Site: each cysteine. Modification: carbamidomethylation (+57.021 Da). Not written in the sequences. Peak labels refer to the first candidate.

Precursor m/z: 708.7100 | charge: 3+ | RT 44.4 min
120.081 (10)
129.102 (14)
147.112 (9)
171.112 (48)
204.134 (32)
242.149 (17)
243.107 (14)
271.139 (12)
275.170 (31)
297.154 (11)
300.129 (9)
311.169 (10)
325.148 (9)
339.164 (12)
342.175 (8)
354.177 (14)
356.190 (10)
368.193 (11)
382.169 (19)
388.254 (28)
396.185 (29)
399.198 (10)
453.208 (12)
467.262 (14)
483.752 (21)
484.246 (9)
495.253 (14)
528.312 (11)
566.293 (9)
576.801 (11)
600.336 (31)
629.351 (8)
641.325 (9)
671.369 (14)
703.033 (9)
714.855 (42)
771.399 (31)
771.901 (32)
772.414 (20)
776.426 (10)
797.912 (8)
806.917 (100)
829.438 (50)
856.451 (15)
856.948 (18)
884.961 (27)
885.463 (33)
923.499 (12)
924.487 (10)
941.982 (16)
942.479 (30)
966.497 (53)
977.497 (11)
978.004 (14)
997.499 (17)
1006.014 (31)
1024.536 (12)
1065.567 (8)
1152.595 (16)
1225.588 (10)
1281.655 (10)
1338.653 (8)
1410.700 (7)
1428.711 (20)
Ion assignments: y1 (147.11), y2 (204.13), y3 (275.17), y4 (388.25), y6 (600.34), y7 (671.37), y8 (772.41), y9 (829.44), y10 (966.50), y10^2 (483.75), y11 (1065.57), y12 (1152.60), y12^2 (576.80), y13^2 (641.33), y14 (1428.71), y14^2 (714.86), y15^2 (771.40), y16^2 (806.92), y17^2 (856.45), y18^2 (884.96), y19^2 (941.98), y20^2 (977.50), y21^2 (1006.01), b2 (171.11), b3 (242.15), b4 (356.19), y1-H2O (129.10), y14-H2O (1410.70), y16-H2O^2 (797.91), y21-NH3^2 (997.50), b4-NH3 (339.16), b5-NH3 (396.19), b6-NH3 (495.25), b7-NH3 (566.29), p-NH3^3 (703.03), internal GAN (243.11), internal NGV (271.14), internal GANG (300.13), internal ANGV (342.18), internal ESVH (453.21), immonium F (120.08), y15^2 isotope (771.90), y17^2 isotope (856.95), y18^2 isotope (885.46), y19^2 isotope (942.48), y20^2 isotope (978.00)
Assignment: IGANGVAIFESVHGTAPDIAGK [probable]
Elemental formula: C94H150N26O30; Calculated monoisotopic mass: 2123.1011 Da; Error: +3.3 ppm; Matched intensity: 84%; Backbone bonds with an ion: 20 of 21; Protein match: Isocitrate dehydrogenase [NAD] subunit alpha, mitochondrial (IDH3A, P50213); Position in protein: 278-299; Species: Homo sapiens; Residues the ladder does not order: P17-D18

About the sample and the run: This one is from Homo sapiens. The peptide ions were fragmented by HCD.